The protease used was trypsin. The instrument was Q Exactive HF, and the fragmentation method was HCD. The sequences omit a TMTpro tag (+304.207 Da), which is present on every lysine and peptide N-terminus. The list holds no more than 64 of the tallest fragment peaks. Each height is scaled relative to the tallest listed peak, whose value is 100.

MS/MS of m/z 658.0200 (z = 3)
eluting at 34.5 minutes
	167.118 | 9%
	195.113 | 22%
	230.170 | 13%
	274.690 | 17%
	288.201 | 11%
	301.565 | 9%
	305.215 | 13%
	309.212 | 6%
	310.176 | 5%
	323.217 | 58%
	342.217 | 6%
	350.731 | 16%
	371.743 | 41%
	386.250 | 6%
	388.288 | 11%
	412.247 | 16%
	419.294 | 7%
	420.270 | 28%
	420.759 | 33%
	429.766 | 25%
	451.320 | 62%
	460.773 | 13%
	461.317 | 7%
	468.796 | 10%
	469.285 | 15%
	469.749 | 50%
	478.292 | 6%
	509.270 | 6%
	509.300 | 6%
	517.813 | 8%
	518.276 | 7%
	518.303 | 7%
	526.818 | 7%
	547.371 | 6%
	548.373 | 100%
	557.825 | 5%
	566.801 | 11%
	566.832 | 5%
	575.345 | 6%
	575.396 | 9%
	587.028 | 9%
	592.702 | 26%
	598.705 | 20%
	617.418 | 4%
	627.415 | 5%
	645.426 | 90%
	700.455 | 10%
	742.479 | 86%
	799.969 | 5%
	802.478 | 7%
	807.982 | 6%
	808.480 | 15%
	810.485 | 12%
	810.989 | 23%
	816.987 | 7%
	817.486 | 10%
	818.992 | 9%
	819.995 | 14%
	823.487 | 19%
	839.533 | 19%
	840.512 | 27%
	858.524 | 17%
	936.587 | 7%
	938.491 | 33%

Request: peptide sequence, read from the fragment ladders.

For the precursor at m/z 658.0200 in charge state 3+, the neutral mass is 1971.038 Da.

y series, C-terminal residue first, counted from water plus a proton (19.018):
y1 451.320: +432.302 = K(+304.21)
y2 548.373: +97.053 = P
y3 645.426: +97.053 = P
y4 742.479: +97.053 = P
y5 839.533: +97.054 = P
y6 936.587: +97.054 = P
What remains between the final y ion and the whole peptide (MH+)? 1035.46 = an unread stretch

b ions in order from the N-terminus, measured from a proton (1.007):
b1 461.317: +460.310 = R with the terminal +304.21
b2 617.418: +156.101 = R

Joining the ladders at b 617.418 and y 936.587: 419.05 = an unread stretch

Reading, N- to C-terminus: RR(419.05 Da)PPPPPK (unresolved stretches are given as masses).

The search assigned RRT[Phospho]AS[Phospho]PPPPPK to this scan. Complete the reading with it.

- T[Phospho]AS[Phospho]: calculated 419.049, observed 419.05
Calculated mass 1971.035 Da; observed 1971.038 Da.

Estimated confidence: very high, 99%
Peak annotations:
167.118 → internal PP-CO
195.113 → internal PP
274.690 → y2²⁺
305.215 → cleaved tag
309.212 → b2²⁺
323.217 → y3²⁺
350.731 → b3-H3PO4²⁺
371.743 → y4²⁺
386.250 → b4-H3PO4²⁺
420.270 → y5²⁺
451.320 → y1
461.317 → b1
468.796 → y6²⁺
469.749 → b5-H3PO4²⁺
518.276 → b6-H3PO4²⁺
548.373 → y2
566.801 → b7-H3PO4²⁺
617.418 → b2
627.415 → y3-H2O
645.426 → y3
700.455 → b3-H3PO4
742.479 → y4
839.533 → y5
936.587 → y6
938.491 → b5-H3PO4